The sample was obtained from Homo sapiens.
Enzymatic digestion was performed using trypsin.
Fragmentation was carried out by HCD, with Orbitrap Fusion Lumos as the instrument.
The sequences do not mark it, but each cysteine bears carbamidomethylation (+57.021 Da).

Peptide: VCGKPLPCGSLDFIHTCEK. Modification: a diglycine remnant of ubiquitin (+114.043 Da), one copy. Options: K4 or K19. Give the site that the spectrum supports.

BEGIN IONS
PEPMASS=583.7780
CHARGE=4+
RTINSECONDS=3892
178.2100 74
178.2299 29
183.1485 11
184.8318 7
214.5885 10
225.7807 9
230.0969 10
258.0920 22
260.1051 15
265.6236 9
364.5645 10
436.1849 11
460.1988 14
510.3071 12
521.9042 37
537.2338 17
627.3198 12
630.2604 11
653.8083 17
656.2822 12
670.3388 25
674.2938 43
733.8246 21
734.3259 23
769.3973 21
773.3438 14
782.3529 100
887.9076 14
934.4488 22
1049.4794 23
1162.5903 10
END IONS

When tested against y13^3 at 521.9042, y5 at 674.2938 and y13^2 at 782.3529, the placement at K4 holds and the placement at K19 does not. Answer: K4 (VCGK(gg)PLPCGSLDFIHTCEK).

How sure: 0.99
Ions assigned: 782.3529 is y13^2 | 674.2938 is y5 | 521.9042 is y13^3 | 734.3259 is y12^2 iso1 | 1049.4794 is y8 | 258.0920 is internal-PC | 934.4488 is y7 | 733.8246 is y12^2 | 769.3973 is b6 | 653.8083 is y11^2 | 537.2338 is y4 | 260.1051 is b2 | 773.3438 is y13-H2O^2 | 460.1988 is internal-CGK(gg) | 656.2822 is y5-H2O | 510.3071 is internal-GK(gg)PL | 436.1849 is y3 | 630.2604 is internal-PCGSLD | 230.0969 is internal-PC-CO